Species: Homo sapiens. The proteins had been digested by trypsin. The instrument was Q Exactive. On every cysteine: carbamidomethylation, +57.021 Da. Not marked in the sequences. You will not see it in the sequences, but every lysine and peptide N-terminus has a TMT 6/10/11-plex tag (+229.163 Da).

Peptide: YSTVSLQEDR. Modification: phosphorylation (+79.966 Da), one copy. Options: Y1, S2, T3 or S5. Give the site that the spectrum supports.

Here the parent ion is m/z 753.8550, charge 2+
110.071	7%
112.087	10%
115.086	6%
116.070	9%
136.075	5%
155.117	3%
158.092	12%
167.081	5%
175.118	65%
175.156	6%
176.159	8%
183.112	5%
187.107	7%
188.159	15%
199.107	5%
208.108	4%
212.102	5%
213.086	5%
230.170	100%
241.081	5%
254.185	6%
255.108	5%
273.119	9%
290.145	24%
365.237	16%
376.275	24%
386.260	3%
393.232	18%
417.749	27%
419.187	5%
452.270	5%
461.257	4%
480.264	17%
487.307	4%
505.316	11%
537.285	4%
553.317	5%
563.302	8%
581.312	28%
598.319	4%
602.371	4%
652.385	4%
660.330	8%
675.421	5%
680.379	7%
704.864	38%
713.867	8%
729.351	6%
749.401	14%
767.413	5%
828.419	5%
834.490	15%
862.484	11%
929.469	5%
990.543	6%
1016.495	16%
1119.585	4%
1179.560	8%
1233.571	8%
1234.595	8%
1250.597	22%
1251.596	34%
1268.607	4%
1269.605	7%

Site assignment: S5 (YSTVS[Phospho]LQEDR). When tested against b3 at 581.312 and b4 at 680.379, the placement at S5 holds and the placement at T3 does not. Judged by b2 at 480.264, b3 at 581.312 and b4 at 680.379, the fit is to S5 and not to S2. Evidence: b1 at 393.232, b2 at 480.264 and b3 at 581.312. Fits S5. Does not fit Y1.

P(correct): 0.99
Interpreted peaks:
112.087 imm(R-NH3)
136.075 imm(Y)
158.092 y1-NH3
175.118 y1
230.170 intact tag
273.119 y2-NH3
290.145 y2
365.237 a1
393.232 b1
419.187 y3
452.270 a2
480.264 b2
553.317 a3
563.302 b3-H2O
581.312 b3
652.385 a4
660.330 y5
680.379 b4
704.864 parent-H3PO4++
729.351 y6-H3PO4
749.401 b5-H3PO4
828.419 y7-H3PO4
862.484 b6-H3PO4
929.469 y8-H3PO4
990.543 b7-H3PO4
1016.495 y9-H3PO4
1119.585 b8-H3PO4